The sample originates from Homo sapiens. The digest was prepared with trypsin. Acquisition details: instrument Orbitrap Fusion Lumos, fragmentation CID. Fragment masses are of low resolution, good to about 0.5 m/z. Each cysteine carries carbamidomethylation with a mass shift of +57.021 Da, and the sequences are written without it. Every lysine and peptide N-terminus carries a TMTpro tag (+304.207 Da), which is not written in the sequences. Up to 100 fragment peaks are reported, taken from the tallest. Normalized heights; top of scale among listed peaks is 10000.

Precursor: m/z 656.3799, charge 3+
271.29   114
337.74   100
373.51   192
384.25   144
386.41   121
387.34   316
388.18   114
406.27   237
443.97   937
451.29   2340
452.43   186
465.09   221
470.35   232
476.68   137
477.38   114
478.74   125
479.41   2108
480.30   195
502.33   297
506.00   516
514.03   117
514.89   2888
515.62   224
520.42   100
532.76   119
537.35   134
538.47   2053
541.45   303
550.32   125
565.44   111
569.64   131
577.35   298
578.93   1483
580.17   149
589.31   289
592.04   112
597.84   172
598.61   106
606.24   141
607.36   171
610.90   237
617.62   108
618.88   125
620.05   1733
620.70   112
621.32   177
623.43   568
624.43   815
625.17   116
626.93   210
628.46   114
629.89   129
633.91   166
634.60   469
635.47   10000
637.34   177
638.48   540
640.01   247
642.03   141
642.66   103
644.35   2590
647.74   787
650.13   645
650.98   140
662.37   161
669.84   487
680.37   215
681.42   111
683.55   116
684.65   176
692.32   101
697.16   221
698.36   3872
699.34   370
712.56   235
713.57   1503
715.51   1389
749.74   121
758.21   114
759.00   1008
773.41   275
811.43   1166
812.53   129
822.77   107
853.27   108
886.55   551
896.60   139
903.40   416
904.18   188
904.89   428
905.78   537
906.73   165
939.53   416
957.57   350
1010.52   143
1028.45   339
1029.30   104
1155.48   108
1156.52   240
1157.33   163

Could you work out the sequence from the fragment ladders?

Precursor (3+) at m/z 656.3799: neutral mass 1966.118 Da.

With water plus a proton (19.018) as the starting point, the y ladder from the C-terminus reads:
y1 451.29: +432.27 = K(+304.21)
y2 538.47: +87.18 = S
y3 698.36: +159.89 = C(+57.02)
y4 811.43: +113.07 = L/I
From the final y ion to the full peptide (MH+): 1155.70 = a gap, left open

b-ion ladder, read starting at the N-terminus, from a single proton (1.007):
b 577.35: +576.34 = a gap, left open
b 773.41: +196.06 = a gap that fits P + V (order open)
b 886.55: +113.14 = L/I
b 957.57: +71.02 = A
b 1028.45: +70.88 = A
b 1156.52: +128.07 = Q

Reading, N- to C-terminus: <gap 576.34><gap 196.06>LAAQLCSK (unresolved stretches are given as masses). I and L are not distinguished.

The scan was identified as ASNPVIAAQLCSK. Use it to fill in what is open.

- (tmtpro)-ASN: calculated 576.319, observed 576.34
- PV: calculated 196.121, observed 196.06
Whole peptide: calculated 1966.117 Da, measured 1966.118.

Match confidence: very high, 99%
Marked peaks: 406.27: y4++, 443.97: b6++, 451.29: y1+, 452.43: y1+ isotope, 479.41: b7++, 514.89: b8++, 538.47: y2+, 541.45: y7++, 577.35: b3+, 578.93: b9++, 635.47: b10++, 680.37: y3-H2O+, 681.42: y3-H2O+ isotope, 698.36: y3+, 699.34: y3+ isotope, 715.51: b11++, 759.00: b12++, 773.41: b5+, 811.43: y4+, 812.53: y4+ isotope, 886.55: b6+, 957.57: b7+, 1028.45: b8+, 1029.30: b8+ isotope, 1156.52: b9+, 1157.33: b9+ isotope